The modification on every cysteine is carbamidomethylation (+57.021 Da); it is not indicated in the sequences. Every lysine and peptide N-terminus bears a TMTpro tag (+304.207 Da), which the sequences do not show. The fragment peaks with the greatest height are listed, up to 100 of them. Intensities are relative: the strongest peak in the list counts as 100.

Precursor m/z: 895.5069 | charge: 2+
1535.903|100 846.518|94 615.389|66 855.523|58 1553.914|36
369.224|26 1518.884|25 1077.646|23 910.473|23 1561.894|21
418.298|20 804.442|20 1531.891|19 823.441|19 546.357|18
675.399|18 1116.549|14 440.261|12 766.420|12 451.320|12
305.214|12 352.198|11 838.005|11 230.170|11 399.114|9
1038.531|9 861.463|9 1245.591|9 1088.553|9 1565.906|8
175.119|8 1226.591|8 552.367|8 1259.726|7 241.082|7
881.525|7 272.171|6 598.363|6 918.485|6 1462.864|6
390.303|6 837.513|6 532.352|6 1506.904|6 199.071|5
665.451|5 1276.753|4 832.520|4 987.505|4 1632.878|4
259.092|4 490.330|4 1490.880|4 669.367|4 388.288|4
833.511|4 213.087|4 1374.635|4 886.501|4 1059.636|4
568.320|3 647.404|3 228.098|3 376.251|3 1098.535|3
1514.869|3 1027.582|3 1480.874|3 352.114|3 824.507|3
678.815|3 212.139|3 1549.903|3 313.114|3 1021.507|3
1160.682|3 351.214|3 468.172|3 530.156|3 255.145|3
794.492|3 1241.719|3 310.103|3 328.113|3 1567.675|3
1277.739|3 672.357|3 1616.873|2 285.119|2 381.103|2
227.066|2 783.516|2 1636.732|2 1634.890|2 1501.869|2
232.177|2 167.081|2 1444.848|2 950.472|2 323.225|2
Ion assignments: 451.320: y1 +K, 552.367: y2 +T, 665.451: y3 +L, 794.492: y4 +E, 881.525: y5 +S, 1077.646: y7 +PV, 376.251: b1 +A, 532.352: b2 +R, 1059.636: y7-H2O, 1160.682: y8-H3PO4, 615.389: b3-H3PO4, 1027.582: b7-H3PO4, 1241.719: b9-H3PO4, 846.518: precursor-H3PO4^2, 886.501: precursor-H2O^2, 305.214: intact tag
Assignment: ART(ph)PVSELTK
How sure: high, 99%
Modified residues: phosphorylation on T3 | Chemical formula: C63[13C]14H135N16[15N]4O25P | Mass error: -0.2 ppm | Bond coverage: 8 of 9 | Taxon: Mus musculus | Measured neutral mass: 1788.999 Da | Residues the ladder does not order: P4-V5

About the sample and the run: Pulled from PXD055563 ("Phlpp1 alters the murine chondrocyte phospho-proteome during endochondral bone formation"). The sample was sourced from Mus musculus. The sample: material: chondrocytes; extract: phosphopeptide enriched (Fe-NTA); fraction: 10. Enzyme: trypsin. Instrument of acquisition: Orbitrap Fusion Lumos.